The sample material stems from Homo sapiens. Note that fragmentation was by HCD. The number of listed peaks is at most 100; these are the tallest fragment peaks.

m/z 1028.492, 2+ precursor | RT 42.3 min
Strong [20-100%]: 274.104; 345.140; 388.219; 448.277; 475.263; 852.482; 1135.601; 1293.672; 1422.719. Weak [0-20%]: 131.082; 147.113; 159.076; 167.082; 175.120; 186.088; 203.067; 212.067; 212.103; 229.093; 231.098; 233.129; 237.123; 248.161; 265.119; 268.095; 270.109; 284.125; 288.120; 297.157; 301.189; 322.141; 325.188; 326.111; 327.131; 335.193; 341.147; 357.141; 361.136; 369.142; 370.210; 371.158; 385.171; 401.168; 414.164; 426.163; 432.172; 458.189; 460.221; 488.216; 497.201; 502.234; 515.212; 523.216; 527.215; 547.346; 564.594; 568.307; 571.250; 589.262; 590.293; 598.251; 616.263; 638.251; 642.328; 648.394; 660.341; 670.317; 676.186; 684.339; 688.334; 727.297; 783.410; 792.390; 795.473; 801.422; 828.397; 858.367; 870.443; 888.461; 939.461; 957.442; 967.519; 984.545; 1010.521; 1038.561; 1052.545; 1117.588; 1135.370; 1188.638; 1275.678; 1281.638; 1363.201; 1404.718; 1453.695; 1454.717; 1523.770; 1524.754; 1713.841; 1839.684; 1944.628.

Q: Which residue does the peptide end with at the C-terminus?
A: K, that is, lysine.

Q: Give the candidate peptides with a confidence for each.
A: ASADSTTEGTPADGFTVLSTK, 99%

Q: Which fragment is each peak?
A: y1 +K = 147.113; y2 +T = 248.161; y3 +S = 335.193; y4 +L = 448.277; y5 +V = 547.346; y6 +T = 648.394; y7 +F = 795.473; y8 +G = 852.482; y9 +D = 967.519; y10 +A = 1038.561; y11 +P = 1135.601; y11++ = 568.307; y13 +GT = 1293.672; y14 +E = 1422.719; y15 +T = 1523.770; b2 +AS = 159.076; b4 +AD = 345.140; b5 +S = 432.172; y11-H2O = 1117.588; y13-H2O = 1275.678; y14-H2O = 1404.718; b3-H2O = 212.103; b4-H2O = 327.131; b5-H2O = 414.164; b6-H2O = 515.212; b7-H2O = 616.263; a2 = 131.082; int DS = 203.067; int TE = 231.098; int TEG-H2O = 270.109; int SAD = 274.104; int PAD = 284.125; int TEG = 288.120; int PADG = 341.147; int SADS = 361.136; int EGTP = 385.171; int PADGF = 488.216; int PADGFT = 589.262

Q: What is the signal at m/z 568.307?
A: Identity of m/z 568.307: y11++ - the last 11 residues (PADGFTVLSTK), charge 2+.

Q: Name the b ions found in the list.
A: b2, b4 and b5.

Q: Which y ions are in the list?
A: y1, y2, y3, y4, y5, y6, y7, y8, y9, y10, y11, y13, y14 and y15.